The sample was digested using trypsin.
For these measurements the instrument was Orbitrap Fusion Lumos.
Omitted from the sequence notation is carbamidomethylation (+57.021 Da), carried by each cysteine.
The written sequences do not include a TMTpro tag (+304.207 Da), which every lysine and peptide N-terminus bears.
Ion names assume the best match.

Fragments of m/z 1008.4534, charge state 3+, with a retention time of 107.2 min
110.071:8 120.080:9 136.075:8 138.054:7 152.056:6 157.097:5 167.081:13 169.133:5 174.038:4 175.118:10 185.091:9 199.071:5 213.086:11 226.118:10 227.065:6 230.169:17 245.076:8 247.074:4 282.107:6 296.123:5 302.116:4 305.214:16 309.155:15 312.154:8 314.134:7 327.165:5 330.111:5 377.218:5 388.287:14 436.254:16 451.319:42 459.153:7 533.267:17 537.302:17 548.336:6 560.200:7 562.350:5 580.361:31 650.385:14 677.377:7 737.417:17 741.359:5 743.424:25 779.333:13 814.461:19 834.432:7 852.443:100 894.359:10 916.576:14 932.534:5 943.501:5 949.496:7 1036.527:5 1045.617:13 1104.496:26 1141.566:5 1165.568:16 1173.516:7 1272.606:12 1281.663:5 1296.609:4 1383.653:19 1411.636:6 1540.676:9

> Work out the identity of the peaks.
451.319 (y1 +K); 580.361 (y2 +E); 743.424 (y3 +Y); 814.461 (y4 +A); 943.501 (y5 +E); 436.254 (b1 +M); 537.302 (b2 +T); 650.385 (b3 +L); 737.417 (b4 +S); 852.443 (b5 +D); 949.496 (b6 +P); 1036.527 (b7 +S); 1165.568 (b8 +E); 1296.609 (b9 +M); 1411.636 (b10 +D); 1540.676 (b11 +E); 562.350 (y2-H2O); 1141.566 (y7-H3PO4); 1272.606 (y8-H3PO4); 834.432 (b5-H2O); 157.097 (internal PS-CO); 167.081 (internal PS-H2O); 185.091 (internal PS); 213.086 (internal DP); 227.065 (internal DE-H2O); 245.076 (internal DE); 247.074 (internal MD); 296.123 (internal PSE-H2O); 314.134 (internal PSE); 560.200 (internal PSEMD); 136.075 (imm. Y); 305.214 (cleaved tag)

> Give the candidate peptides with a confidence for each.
{"MTLSDPSEMDELMS[+79.9663]EEAYEK": "very high, 99%"}

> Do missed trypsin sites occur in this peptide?
Zero missed sites.

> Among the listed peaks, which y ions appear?
y1, y2, y3, y4 and y5.

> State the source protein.
Glycine cleavage system H protein, mitochondrial (Gcsh, Q91WK5), residues 144 to 163.